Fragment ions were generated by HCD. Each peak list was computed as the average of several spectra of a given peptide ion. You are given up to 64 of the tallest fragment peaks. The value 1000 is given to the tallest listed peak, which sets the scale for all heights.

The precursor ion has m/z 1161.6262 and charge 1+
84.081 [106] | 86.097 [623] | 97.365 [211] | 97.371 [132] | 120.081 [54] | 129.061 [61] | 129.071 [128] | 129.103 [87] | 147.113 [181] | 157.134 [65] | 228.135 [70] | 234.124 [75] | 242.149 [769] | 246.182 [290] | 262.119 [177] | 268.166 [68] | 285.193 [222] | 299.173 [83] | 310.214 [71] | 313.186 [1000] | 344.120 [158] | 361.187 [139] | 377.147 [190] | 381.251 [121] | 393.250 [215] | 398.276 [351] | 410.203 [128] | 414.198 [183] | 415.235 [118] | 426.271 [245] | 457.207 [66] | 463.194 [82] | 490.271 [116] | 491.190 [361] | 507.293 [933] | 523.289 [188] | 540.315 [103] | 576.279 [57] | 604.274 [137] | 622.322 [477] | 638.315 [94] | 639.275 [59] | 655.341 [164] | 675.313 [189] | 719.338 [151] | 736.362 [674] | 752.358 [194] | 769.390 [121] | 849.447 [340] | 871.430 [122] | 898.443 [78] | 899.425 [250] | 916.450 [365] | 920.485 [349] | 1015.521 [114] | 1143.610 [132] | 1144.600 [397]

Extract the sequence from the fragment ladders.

For precursor m/z 1161.6262 and charge 1+: neutral mass 1160.619 Da.

The y series is read from the C-terminus and starts from water plus a proton (19.018):
y1 147.113: +128.095 = K
y2 246.182: +99.069 = V
y3 393.250: +147.068 = F
y4 507.293: +114.043 = N
y5 622.322: +115.029 = D
y6 736.362: +114.040 = N
y7 849.447: +113.085 = L/I
y8 920.485: +71.038 = A
MH+ - last y ion: 241.14 = a gap (could be L/I + Q, in either order)

b-ion ladder, read starting at the N-terminus, from a single proton (1.007):
b(n) 242.149: +241.142 = a gap (could be L/I + Q, in either order)
b(n) 313.186: +71.037 = A
b(n) 426.271: +113.085 = L/I
b(n) 540.315: +114.044 = N
b(n) 655.341: +115.026 = D
b(n) 769.390: +114.049 = N
b(n) 916.450: +147.060 = F
b(n) 1015.521: +99.071 = V
Whole peptide (MH+, less water) minus the last b ion: 128.09 = K

That gives {241.142}ALNDNFVK; these steps do not settle the rest. L is written for L/I.

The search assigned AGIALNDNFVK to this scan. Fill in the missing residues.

The gap of 241.142 is AGI, calculated 241.143.
Whole peptide: calculated 1160.619 Da, measured 1160.619.

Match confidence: confident, 99%
What each peak is: 147.113 = y1, 246.182 = y2, 393.250 = y3, 507.293 = y4, 622.322 = y5, 736.362 = y6, 849.447 = y7, 920.485 = y8, 242.149 = b3, 313.186 = b4, 426.271 = b5, 540.315 = b6, 655.341 = b7, 769.390 = b8, 916.450 = b9, 1015.521 = b10, 129.103 = y1-H2O, 719.338 = y6-NH3, 523.289 = b6-NH3, 638.315 = b7-NH3, 752.358 = b8-NH3, 898.443 = b9-H2O, 899.425 = b9-NH3, 285.193 = a4, 398.276 = a5, 1143.610 = parent-H2O, 1144.600 = parent-NH3, 228.135 = int. LN, 234.124 = int. NF-CO, 262.119 = int. NF, 299.173 = int. ALN, 344.120 = int. NDN, 361.187 = int. NFV, 377.147 = int. DNF, 414.198 = int. ALND, 457.207 = int. LNDN, 491.190 = int. NDNF, 84.081 = imm(K-NH3), 86.097 = imm(L/I), 120.081 = imm(F)